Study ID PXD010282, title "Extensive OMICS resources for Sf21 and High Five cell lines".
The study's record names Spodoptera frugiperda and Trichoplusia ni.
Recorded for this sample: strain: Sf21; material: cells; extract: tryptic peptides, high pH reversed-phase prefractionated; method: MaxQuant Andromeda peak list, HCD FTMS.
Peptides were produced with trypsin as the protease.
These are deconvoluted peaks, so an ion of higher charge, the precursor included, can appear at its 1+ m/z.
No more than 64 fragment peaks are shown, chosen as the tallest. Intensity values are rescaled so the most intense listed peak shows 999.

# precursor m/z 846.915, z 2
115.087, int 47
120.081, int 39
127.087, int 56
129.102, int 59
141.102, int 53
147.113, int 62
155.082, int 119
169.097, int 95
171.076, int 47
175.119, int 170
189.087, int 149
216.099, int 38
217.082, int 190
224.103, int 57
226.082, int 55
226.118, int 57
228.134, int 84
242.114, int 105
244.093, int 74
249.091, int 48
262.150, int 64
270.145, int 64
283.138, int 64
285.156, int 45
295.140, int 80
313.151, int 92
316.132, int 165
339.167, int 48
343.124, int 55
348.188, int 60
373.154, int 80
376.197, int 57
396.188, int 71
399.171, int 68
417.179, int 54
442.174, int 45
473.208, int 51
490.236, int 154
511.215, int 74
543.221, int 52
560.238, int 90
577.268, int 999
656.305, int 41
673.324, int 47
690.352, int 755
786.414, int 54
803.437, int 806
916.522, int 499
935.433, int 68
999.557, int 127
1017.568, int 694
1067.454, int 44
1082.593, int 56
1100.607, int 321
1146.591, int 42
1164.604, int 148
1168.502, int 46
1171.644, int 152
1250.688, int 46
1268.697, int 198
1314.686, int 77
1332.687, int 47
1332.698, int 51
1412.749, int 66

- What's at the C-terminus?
  Arginine (R)

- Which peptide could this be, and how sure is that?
  1. SESGPAM(ox)TLLISNNSR 0.99

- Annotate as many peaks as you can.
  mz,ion
175.12,y1 +R
262.15,y2 +S
376.20,y3 +N
490.24,y4 +N
577.27,y5 +S
690.35,y6 +I
803.44,y7 +L
916.52,y8 +L
1017.57,y9 +T
1164.60,y10 +M(ox)
1332.70,y12 +PA
217.08,b2 +SE
473.21,y4-NH3
560.24,y5-NH3
673.32,y6-NH3
786.41,y7-NH3
999.56,y9-H2O
1100.61,y10-CH4SO
1146.59,y10-H2O
1171.64,y11-CH4SO
1268.70,y12-CH4SO
1314.69,y12-H2O
1412.75,y14-CH4SO
343.12,b4-H2O
511.22,b6-H2O
189.09,a2
127.09,int GP-CO
141.10,int PA-CO
155.08,int GP
169.10,int PA
224.10,int SGP-H2O
226.12,int GPA
242.11,int SGP
249.09,int M(ox)T
313.15,int SGPA
316.13,int PAM(ox)
373.15,int GPAM(ox)
417.18,int PAM(ox)T

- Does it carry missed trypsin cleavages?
  Zero.

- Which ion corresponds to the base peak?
  At m/z 577.268 the ion is y5, which denotes the last 5 residues (SNNSR), charge 1+.